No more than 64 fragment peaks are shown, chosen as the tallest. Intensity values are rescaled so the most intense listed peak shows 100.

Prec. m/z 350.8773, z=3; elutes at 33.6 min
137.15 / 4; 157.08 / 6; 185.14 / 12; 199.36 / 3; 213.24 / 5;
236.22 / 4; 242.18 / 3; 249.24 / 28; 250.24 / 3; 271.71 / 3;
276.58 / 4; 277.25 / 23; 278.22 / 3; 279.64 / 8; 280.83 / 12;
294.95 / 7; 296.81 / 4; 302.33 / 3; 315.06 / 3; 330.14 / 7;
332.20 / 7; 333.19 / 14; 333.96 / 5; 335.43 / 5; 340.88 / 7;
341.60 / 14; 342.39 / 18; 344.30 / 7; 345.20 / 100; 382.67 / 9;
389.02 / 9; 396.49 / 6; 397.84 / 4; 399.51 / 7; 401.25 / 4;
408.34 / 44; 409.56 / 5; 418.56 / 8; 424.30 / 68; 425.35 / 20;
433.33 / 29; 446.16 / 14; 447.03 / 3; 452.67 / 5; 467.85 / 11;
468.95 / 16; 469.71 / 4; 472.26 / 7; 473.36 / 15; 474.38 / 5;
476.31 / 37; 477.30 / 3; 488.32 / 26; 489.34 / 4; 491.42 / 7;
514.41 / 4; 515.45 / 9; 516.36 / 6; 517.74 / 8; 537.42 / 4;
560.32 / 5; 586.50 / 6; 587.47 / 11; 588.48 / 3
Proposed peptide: VK(+8)VGVNGFGR(+10) [0.99]
Mods: a heavy SILAC label on K2 and a heavy SILAC label on R10; Backbone bonds with an ion: 7 of 9; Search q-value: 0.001; Neutral mass: 1049.610 Da
Ions assigned:
137.15 / 4 ?; 157.08 / 6 ?; 185.14 / 12 y1+; 199.36 / 3 ?; 213.24 / 5 ?;
236.22 / 4 b2+; 242.18 / 3 y2+; 249.24 / 28 ?; 250.24 / 3 ?; 271.71 / 3 ?;
276.58 / 4 ?; 277.25 / 23 ?; 278.22 / 3 ?; 279.64 / 8 ?; 280.83 / 12 y5++;
294.95 / 7 ?; 296.81 / 4 ?; 302.33 / 3 ?; 315.06 / 3 ?; 330.14 / 7 ?;
332.20 / 7 ?; 333.19 / 14 ?; 333.96 / 5 ?; 335.43 / 5 ?; 340.88 / 7 ?;
341.60 / 14 ?; 342.39 / 18 ?; 344.30 / 7 ?; 345.20 / 100 prec-H2O+++; 382.67 / 9 ?;
389.02 / 9 y3+; 396.49 / 6 ?; 397.84 / 4 ?; 399.51 / 7 ?; 401.25 / 4 ?;
408.34 / 44 y8++; 409.56 / 5 ?; 418.56 / 8 ?; 424.30 / 68 ?; 425.35 / 20 ?;
433.33 / 29 ?; 446.16 / 14 y4+; 447.03 / 3 y4+ 13C; 452.67 / 5 ?; 467.85 / 11 ?;
468.95 / 16 ?; 469.71 / 4 ?; 472.26 / 7 ?; 473.36 / 15 ?; 474.38 / 5 ?;
476.31 / 37 y9++; 477.30 / 3 ?; 488.32 / 26 ?; 489.34 / 4 ?; 491.42 / 7 b5+;
514.41 / 4 ?; 515.45 / 9 ?; 516.36 / 6 ?; 517.74 / 8 ?; 537.42 / 4 ?;
560.32 / 5 y5+; 586.50 / 6 ?; 587.47 / 11 ?; 588.48 / 3 ?

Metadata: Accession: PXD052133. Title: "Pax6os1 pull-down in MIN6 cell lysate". Sample organism: Mus musculus. Digestion: trypsin. Acquisition details: instrument Orbitrap Fusion, fragmentation CID. Fragment m/z values are accurate only to about 0.5.